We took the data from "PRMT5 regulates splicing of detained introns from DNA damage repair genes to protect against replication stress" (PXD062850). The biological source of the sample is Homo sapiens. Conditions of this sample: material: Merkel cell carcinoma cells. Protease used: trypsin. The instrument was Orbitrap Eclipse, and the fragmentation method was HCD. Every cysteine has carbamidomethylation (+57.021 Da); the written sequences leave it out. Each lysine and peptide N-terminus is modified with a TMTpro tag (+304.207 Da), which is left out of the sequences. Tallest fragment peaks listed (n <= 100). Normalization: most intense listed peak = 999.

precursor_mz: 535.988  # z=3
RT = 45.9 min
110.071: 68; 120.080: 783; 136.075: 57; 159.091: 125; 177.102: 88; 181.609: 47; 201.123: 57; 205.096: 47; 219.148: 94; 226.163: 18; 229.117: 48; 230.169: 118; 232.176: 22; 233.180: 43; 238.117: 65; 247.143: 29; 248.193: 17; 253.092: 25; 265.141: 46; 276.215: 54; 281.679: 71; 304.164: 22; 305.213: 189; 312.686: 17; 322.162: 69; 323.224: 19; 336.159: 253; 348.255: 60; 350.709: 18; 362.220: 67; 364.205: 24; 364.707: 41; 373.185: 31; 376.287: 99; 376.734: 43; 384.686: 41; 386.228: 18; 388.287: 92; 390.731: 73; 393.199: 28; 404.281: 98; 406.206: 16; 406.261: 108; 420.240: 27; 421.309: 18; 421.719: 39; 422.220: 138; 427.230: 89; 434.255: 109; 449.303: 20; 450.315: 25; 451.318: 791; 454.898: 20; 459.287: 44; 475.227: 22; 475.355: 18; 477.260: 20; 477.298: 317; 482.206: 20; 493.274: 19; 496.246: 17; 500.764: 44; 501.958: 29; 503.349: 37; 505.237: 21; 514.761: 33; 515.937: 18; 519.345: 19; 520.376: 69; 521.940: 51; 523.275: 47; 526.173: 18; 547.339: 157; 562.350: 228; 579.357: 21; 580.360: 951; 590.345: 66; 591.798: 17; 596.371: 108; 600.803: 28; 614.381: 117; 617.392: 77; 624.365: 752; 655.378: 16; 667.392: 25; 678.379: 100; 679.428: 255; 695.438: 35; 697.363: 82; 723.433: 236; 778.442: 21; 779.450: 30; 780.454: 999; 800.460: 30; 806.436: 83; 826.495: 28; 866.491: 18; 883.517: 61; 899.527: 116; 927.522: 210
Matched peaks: {"451.32": "y1 +K", "226.16": "y1^2", "580.36": "y2 +E", "679.43": "y3 +V", "826.50": "y4 +F", "883.52": "y5 +G", "406.26": "b1 +T", "477.30": "b2 +A", "624.37": "b3 +F", "723.43": "b4 +V", "780.45": "b5 +G", "927.52": "b6 +F", "562.35": "y2-18", "281.68": "y2-18^2", "866.49": "y5-17", "459.29": "b2-18", "449.30": "a2", "596.37": "a3", "695.44": "a4", "899.53": "a6", "177.10": "int GF-28", "201.12": "int VE-28", "205.10": "int GF", "219.15": "int FV-28", "229.12": "int VE", "247.14": "int FV", "304.16": "int FVG", "120.08": "imm(F)", "305.21": "tag ion"}
Matches:
1) TAFVGFVEK: firm
Formula: C64[13C]14H122N12[15N]4O19
Share of listed intensity explained: 65%
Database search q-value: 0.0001
Residues whose order the peaks leave open: none